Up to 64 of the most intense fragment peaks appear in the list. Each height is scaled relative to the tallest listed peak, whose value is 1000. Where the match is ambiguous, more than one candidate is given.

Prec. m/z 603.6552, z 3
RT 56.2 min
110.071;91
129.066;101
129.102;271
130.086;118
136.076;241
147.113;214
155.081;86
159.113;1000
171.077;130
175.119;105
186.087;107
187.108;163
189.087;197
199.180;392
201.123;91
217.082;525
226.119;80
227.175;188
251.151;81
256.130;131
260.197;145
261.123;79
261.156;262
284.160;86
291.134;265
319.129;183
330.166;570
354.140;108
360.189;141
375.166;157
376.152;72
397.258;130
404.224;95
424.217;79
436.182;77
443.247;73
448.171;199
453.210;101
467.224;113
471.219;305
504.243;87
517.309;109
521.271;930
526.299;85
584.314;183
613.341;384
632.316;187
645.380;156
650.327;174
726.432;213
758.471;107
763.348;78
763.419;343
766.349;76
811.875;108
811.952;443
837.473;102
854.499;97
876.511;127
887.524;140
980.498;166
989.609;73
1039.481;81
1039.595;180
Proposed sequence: SVPGTSQLGQQLSEHLK
Confidence: probable, 90%
Molecular formula: C77H129N23O27
Precursor mass error: +0.5 ppm
Backbone bonds with an ion: 6 of 16
Source protein: Phospholipid-transporting ATPase ABCA3 (ABCA3, Q99758)
Location: 971-987
Residues whose order the peaks leave open: S1-V2, G4-S13
Marked peaks:
110.071 → Imm-H
129.102 → y1-H2O+
130.086 → y1-NH3+
147.113 → y1+
159.113 → a2+
187.108 → b2+
256.130 → internal PGT
260.197 → y2+
284.160 → b3+
330.166 → internal LSE
354.140 → internal SEH
397.258 → y3+
424.217 → b5-H2O+
467.224 → internal LSEH
471.219 → internal PGTSQ
526.299 → y4+

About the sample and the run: Source organism: Homo sapiens. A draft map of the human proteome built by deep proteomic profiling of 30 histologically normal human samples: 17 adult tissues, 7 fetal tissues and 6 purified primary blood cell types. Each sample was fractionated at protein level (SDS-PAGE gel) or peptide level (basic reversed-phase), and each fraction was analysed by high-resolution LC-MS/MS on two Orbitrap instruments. Experimental condition: clinical group: histologically normal; time: adult; material: lung; extract: SDS-PAGE gel protein fractionation; method: gel fractionation, LTQ Orbitrap Elite; fraction: 06. Acquired with HCD fragmentation.